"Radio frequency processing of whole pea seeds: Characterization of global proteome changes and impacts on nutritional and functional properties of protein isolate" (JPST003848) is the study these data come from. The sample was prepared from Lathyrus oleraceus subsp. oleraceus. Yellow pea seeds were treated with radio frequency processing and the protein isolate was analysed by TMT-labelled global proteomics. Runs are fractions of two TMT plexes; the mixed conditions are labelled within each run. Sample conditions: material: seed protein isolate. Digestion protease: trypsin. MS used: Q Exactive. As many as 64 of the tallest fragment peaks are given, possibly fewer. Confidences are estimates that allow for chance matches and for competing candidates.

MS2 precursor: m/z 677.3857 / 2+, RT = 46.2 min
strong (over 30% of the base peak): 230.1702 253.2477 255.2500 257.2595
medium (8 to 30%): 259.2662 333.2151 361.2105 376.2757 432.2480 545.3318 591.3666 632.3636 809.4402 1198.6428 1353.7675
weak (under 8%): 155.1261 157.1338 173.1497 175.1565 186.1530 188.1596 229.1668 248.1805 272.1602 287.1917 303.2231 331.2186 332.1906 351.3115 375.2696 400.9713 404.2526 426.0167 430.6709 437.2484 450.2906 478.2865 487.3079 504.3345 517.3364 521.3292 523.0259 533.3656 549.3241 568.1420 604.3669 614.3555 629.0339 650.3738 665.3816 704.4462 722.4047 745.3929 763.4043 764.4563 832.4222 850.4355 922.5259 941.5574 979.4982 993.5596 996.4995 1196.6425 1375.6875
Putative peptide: (+229.16)-MALSMSQK(+229.16)
Posterior probability: 99%
Modified residues: a TMT 6/10/11-plex tag on the N-terminus and a TMT 6/10/11-plex tag on K8
Molecular formula: C52[13C]8H106N12[15N]2O16S2
Monoisotopic mass: 1352.7562 Da
Intensity explained: 45%
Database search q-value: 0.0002
Measured neutral mass: 1352.757 Da
Identified fragments:
376.2757 y1
504.3345 y2
591.3666 y3
722.4047 y4
809.4402 y5
922.5259 y6
993.5596 y7
361.2105 b1
432.2480 b2
545.3318 b3
632.3636 b4
763.4043 b5
850.4355 b6
487.3079 y2-NH3
614.3555 b4-H2O
745.3929 b5-H2O
832.4222 b6-H2O
333.2151 a1
404.2526 a2
517.3364 a3
604.3669 a4
1353.7675 p
272.1602 internal-ALS
230.1702 tag ion